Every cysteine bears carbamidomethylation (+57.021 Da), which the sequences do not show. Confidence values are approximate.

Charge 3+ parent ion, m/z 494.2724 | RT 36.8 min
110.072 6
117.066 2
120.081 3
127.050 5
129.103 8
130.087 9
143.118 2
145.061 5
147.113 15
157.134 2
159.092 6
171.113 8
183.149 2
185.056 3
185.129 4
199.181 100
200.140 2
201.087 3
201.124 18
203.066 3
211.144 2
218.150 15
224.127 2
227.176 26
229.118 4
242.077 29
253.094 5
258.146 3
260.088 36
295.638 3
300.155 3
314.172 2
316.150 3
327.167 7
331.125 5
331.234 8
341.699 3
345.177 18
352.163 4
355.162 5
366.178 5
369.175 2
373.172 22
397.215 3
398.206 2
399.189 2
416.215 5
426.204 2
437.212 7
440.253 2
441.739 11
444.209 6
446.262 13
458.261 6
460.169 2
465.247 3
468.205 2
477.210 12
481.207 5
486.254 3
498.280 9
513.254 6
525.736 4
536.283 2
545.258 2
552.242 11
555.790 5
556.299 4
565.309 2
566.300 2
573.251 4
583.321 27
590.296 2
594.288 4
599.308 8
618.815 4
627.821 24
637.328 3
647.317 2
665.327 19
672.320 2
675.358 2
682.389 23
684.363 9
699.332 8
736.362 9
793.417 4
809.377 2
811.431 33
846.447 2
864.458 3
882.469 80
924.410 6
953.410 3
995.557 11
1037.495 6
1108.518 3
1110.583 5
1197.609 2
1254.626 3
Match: ILGSDIAEVHDIAK, very high
Molecular formula: C65H109N17O22
Theoretical neutral mass: 1479.7933 Da
Precursor mass error: +1.4 ppm
Matched intensity: 78%
Bonds covered: 13 of 13
Source protein: Flavodoxin (fldA, A0A6L9JK12)
Organism: Photorhabdus laumondii
Neutral mass: 1479.795 Da
Residues the ladder does not order: none
Matched peaks: imm H at 110.07 | int GS-CO at 117.07 | int GS-H2O at 127.05 | y1-H2O at 129.10 | y1-NH3 at 130.09 | int LG-CO at 143.12 | int GS at 145.06 | y1 at 147.11 | int IA-CO at 157.13 | int LG at 171.11 | int SD-H2O at 185.06 | int IA at 185.13 | a2 at 199.18 | y2-H2O at 200.14 | int AE at 201.09 | y2-NH3 at 201.12 | int SD at 203.07 | y2 at 218.15 | b2 at 227.18 | int DI at 229.12 | int GSD-H2O at 242.08 | int HD at 253.09 | int LGS at 258.15 | int GSD at 260.09 | int DIA at 300.16 | int IAE at 314.17 | int SDI at 316.15 | y3 at 331.23 | y6(2+) at 341.70 | int VHD at 352.16 | int EVH at 366.18 | int LGSD at 373.17 | y7-H2O(2+) at 397.22 | int AEVH at 437.21 | y8(2+) at 441.74 | y4 at 446.26 | a5 at 458.26 | int VHDI at 465.25 | int EVHD at 481.21 | b5 at 486.25 | y9(2+) at 498.28 | y10(2+) at 555.79 | y10(2+) isotope at 556.30 | y5-H2O at 565.31 | y5 at 583.32 | y11(2+) at 599.31 | y12-H2O(2+) at 618.82 | y12(2+) at 627.82 | y13-H2O(2+) at 675.36 | y6 at 682.39 | y13(2+) at 684.36 | y7-H2O at 793.42 | y7 at 811.43 | y8-H2O at 864.46 | y8 at 882.47 | y9 at 995.56 | y10 at 1110.58 | y11 at 1197.61 | y12 at 1254.63

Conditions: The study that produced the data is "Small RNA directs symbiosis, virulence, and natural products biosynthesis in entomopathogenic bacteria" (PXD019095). The biological material was derived from Photorhabdus laumondii. The study examines how the Hfq-dependent small RNA ArcZ controls specialized metabolite production in entomopathogenic bacteria by base-pairing with the mRNA of the repressor HexA. Label-free proteomics of bacterial cell pellets was used alongside transcriptomics to describe the regulon. Digestion was done with trypsin. These spectra were measured on Q Exactive.